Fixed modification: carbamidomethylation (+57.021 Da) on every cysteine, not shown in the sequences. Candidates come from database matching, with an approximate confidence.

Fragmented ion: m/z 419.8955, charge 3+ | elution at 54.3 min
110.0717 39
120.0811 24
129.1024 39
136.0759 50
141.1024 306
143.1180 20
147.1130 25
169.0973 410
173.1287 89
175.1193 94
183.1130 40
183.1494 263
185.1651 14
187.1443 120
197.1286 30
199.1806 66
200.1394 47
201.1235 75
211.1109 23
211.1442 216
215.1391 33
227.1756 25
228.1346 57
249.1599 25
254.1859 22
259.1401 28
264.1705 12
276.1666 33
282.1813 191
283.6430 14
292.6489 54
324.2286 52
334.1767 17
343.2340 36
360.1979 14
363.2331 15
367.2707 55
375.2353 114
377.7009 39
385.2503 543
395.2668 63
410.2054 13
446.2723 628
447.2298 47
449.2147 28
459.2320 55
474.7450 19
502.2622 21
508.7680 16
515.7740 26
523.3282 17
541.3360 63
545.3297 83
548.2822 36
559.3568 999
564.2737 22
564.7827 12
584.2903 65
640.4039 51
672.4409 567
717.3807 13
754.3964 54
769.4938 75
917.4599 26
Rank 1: LNLYGIHSGQR
Posterior probability: 0.90
Explained intensity: 11%
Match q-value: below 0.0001
Peak assignments: [(110.0717, "immonium H"), (136.0759, "immonium Y"), (175.1193, "y1"), (200.1394, "a2"), (211.1109, "b2-17"), (228.1346, "b2"), (283.6430, "y5-18^2+"), (292.6489, "y5^2+"), (360.1979, "y3"), (377.7009, "y7^2+"), (447.2298, "y4"), (459.2320, "y8^2+"), (515.7740, "y9^2+"), (584.2903, "y5"), (754.3964, "y7"), (917.4599, "y8")]
Probably co-isolated: APIIAVTR, 2+, precursor 420.77. Ions: b2 169.0973, y2 276.1666, b3 282.1813, y3 375.2353, b4 395.2668, y4 446.2723, y5 559.3568, y6 672.4409, y7 769.4938

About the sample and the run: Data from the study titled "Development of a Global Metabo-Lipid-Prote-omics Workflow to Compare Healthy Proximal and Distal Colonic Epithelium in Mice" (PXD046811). The sample is from Mus musculus. Conditions of this sample: genotype: wild type; health: healthy. Cleaved with trypsin. Peptides were fragmented with HCD and the spectra were recorded on Q Exactive HF-X.